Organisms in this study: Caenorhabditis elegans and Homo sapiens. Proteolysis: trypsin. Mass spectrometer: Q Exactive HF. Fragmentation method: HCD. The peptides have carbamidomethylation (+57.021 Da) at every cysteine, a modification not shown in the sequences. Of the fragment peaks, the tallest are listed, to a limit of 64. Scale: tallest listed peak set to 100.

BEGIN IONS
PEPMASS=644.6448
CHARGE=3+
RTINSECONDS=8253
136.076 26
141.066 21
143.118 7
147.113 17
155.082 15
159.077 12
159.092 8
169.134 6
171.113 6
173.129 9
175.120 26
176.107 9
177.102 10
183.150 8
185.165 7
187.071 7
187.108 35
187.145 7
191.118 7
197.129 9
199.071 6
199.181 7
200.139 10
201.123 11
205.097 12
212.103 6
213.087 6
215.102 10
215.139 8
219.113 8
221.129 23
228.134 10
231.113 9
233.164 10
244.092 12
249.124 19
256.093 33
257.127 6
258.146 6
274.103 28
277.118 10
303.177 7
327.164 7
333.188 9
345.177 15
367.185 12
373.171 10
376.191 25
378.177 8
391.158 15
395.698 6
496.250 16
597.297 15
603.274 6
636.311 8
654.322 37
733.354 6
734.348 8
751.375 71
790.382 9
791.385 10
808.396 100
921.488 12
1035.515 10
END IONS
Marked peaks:
175.120 → y1 +R
333.188 → y3 +SA
496.250 → y4 +Y
597.297 → y5 +T
654.322 → y6 +G
751.375 → y7 +P
376.191 → y7++
808.396 → y8 +G
921.488 → y9 +I
1035.515 → y10 +N
159.077 → b2 +GT
274.103 → b3 +D
373.171 → b4 +V
636.311 → y6-H2O
733.354 → y7-H2O
734.348 → y7-NH3
367.185 → y7-H2O++
790.382 → y8-H2O
395.698 → y8-H2O++
141.066 → b2-H2O
256.093 → b3-H2O
603.274 → b6-H2O
345.177 → a4
143.118 → int. IG-CO
155.082 → int. GP
171.113 → int. IG
187.108 → int. DV-CO
200.139 → int. NI-CO
212.103 → int. GPG
215.102 → int. DV
221.129 → int. FT-CO
228.134 → int. NI
231.113 → int. FT-H2O
244.092 → int. EN
249.124 → int. FT
277.118 → int. FE
391.158 → int. FEN
136.076 → Imm-Y
Proposed sequence: GTDVFTFENIGPGTYSAR - 0.99
Molecular formula: C86H126N22O29 | Error: +3.3 ppm | Share of listed intensity explained: 77% | Source protein: Nicotinic receptor-associated protein 4 (nra-4, H2KYE0) | Precursor neutral mass: 1930.913 Da | Order taken from the database: G1-T2, F5-E8, S16-A17